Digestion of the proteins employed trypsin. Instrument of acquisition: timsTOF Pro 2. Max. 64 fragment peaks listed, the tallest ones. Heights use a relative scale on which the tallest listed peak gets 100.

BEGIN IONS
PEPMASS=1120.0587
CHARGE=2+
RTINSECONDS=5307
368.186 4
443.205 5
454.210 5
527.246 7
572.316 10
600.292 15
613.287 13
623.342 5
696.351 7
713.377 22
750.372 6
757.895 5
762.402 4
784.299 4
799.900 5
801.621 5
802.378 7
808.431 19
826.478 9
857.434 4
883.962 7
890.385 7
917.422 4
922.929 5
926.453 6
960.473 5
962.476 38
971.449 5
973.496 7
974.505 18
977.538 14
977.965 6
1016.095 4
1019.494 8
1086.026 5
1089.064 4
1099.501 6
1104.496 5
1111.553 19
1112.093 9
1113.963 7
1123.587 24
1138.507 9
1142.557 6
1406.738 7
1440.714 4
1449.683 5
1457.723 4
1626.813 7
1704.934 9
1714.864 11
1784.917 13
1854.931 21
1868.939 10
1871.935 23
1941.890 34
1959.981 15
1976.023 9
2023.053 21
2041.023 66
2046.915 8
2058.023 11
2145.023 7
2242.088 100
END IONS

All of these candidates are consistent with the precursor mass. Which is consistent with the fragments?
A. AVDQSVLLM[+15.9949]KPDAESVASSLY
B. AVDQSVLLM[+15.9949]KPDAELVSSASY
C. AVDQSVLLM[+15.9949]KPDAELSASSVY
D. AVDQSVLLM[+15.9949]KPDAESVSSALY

C: AVDQSVLLM[+15.9949]KPDAELSASSVY. Matched ions (b and y): 7 for A, 9 for B, 13 for C and 7 for D.

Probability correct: 99%
Assigned peaks: 2041.02 b20-NH3, 1871.94 b18, 713.38 b7, 1854.93 b18-NH3, 1111.55 p-NH3++, 600.29 b6, 613.29 y6, 1784.92 b17, 2058.02 b20, 826.48 b8, 1138.51 y11, 883.96 b17-H2O++, 696.35 b7-NH3, 1626.81 b15, 973.50 b9, 926.45 y9, 857.43 b16++, 368.19 y3